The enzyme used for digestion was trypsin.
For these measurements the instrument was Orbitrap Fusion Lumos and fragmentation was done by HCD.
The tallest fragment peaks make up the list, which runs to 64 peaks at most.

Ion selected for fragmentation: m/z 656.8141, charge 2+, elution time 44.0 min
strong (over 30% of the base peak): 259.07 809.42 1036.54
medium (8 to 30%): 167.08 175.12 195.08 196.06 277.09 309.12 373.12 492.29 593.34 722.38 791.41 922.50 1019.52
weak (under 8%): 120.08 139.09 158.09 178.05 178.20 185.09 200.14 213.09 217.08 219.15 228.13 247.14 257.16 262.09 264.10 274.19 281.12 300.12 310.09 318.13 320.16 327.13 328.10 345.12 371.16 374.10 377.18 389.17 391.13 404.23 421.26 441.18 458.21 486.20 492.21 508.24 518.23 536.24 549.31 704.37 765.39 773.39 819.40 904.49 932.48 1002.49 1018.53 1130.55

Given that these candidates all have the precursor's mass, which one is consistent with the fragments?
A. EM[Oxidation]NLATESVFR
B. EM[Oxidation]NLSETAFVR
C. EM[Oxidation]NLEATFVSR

The answer is B. The b and y ion matches total 7 for A, 11 for B and 6 for C.

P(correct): 0.99
Fragment annotation:
120.08	Imm-F
158.09	y1-NH3
175.12	y1
200.14	internal-NL-CO
213.09	b2-CH4SO
217.08	internal-SE
219.15	internal-FV-CO
228.13	internal-NL
247.14	internal-FV
257.16	y2-NH3
259.07	b2-H2O
262.09	internal-M[Oxidation]N
274.19	y2
277.09	b2
300.12	internal-SET-H2O
318.13	internal-SET
320.16	internal-TAF
327.13	b3-CH4SO
373.12	b3-H2O
374.10	b3-NH3
389.17	internal-SETA
391.13	b3
404.23	y3-NH3
421.26	y3
486.20	b4-H2O
492.29	y4
593.34	y5
704.37	y6-H2O
722.38	y6
791.41	y7-H2O
809.42	y7
904.49	y8-H2O
922.50	y8
1018.53	y9-H2O
1019.52	y9-NH3
1036.54	y9